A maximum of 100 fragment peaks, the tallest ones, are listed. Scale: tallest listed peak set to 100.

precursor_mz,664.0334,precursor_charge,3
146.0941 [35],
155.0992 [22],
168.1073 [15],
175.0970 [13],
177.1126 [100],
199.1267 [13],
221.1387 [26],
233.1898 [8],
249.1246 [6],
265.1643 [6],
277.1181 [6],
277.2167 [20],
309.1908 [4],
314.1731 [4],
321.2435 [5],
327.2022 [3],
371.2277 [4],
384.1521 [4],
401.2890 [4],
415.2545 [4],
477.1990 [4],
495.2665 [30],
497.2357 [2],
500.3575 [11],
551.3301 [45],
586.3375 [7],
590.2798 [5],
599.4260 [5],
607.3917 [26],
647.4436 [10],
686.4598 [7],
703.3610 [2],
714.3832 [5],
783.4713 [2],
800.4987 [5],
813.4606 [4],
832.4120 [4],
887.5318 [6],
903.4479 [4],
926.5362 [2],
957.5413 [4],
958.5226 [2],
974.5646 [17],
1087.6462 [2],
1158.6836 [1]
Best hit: FEAEILEAISSNSVVIIR
Match confidence: high
Could also be: n/a
Mods: none | Elemental formula: C89H148N22O29 | Cleavages seen: 13 of 17 | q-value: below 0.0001 | Protein: ATP-dependent RNA helicase A (Dhx9, O70133) | Protein positions: 395-412 | Organism: Mus musculus | Order not fixed by the main ion series: F1-E2, A3-E4, I16-R18
Marked peaks: 249.1246 (a2), 277.1181 (b2), 401.2890 (y3), 477.1990 (b4), 500.3575 (y4), 590.2798 (b5), 599.4260 (y5), 686.4598 (y6), 703.3610 (b6), 783.4713 (y7-17), 800.4987 (y7), 813.4606 (y15-17^2+), 832.4120 (b7), 887.5318 (y8), 903.4479 (b8), 957.5413 (y9-17), 974.5646 (y9), 1087.6462 (y10), 1158.6836 (y11)

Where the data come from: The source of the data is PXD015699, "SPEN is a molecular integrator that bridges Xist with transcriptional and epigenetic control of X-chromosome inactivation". The sample comes from Mus musculus. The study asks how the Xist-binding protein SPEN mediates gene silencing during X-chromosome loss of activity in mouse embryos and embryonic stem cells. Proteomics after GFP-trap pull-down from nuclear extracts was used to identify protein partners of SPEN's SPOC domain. Recorded for this sample: material: nuclear extract; extract: GFP-trap immunoprecipitate. Proteolytic enzyme: trypsin. MS/MS on Q Exactive HF-X, fragmentation by HCD.